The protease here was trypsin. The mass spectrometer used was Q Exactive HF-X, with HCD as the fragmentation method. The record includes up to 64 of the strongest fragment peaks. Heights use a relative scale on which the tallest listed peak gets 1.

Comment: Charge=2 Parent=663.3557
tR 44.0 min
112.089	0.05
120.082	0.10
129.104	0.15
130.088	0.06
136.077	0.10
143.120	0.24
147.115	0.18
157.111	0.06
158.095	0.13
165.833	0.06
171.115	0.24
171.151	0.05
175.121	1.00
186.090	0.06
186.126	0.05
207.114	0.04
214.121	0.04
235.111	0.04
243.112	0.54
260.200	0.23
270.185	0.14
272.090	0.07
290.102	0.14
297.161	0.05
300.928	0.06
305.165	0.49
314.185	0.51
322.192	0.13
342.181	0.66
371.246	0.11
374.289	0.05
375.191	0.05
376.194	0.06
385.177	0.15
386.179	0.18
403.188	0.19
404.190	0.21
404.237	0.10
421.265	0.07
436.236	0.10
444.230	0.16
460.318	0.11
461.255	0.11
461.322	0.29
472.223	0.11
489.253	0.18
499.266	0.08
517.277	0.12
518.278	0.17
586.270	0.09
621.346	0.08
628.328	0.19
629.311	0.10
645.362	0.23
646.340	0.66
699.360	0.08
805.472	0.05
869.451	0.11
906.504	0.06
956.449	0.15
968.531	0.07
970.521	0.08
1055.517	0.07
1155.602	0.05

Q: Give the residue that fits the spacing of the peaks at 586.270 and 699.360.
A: For a gap of 113.090, the match is leucine or isoleucine (L/I), with residue mass 113.084.

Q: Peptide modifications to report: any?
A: Yes. Present: oxidation on M11.

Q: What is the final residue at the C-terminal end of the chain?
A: Arginine, symbol R.

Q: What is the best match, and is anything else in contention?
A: GIGQTGLITYM[+15.9949]R (firm, 99%)

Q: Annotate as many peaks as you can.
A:
- 112.089: imm. R-17
- 136.077: imm. Y
- 143.120: a2
- 157.111: y1-18
- 158.095: y1-17
- 171.115: b2
- 175.121: y1
- 586.270: y4
- 699.360: y5
- 805.472: y7-64
- 869.451: y7
- 970.521: y8
- 1155.602: y10